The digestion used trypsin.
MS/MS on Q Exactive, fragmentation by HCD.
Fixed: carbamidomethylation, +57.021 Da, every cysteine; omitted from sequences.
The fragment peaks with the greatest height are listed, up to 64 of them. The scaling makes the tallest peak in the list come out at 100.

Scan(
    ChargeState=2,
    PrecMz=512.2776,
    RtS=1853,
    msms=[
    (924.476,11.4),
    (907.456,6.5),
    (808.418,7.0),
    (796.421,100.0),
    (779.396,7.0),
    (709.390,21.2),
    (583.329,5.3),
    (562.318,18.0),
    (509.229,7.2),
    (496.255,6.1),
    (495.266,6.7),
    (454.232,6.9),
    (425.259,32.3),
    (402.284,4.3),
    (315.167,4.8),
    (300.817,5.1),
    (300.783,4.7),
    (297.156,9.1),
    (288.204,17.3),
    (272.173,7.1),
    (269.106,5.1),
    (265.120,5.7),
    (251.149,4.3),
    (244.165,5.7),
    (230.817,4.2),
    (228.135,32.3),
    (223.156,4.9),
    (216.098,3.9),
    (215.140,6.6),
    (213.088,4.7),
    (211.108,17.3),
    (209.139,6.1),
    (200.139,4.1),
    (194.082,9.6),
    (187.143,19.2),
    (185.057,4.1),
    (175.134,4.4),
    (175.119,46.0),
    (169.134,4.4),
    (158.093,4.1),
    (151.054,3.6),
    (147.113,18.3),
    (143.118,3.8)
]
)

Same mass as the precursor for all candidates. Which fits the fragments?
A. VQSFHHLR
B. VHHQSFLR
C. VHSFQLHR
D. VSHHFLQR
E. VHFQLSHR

Result: A, VQSFHHLR. Compare the matched b and y ions: 9 for A, 3 for B, 3 for C, 2 for D and 2 for E.

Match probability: 99%
Fragment ions: y1-NH3 (158.09); y1 (175.12); a2 (200.14); b2-NH3 (211.11); QS internal (216.10); HL-CO internal (223.16); b2 (228.14); HL internal (251.15); y2 (288.20); b3-H2O (297.16); b3 (315.17); y3 (425.26); y7-NH3++ (454.23); SFHH internal (509.23); y4 (562.32); y5 (709.39); y6-NH3 (779.40); y6 (796.42); y7-NH3 (907.46); y7 (924.48)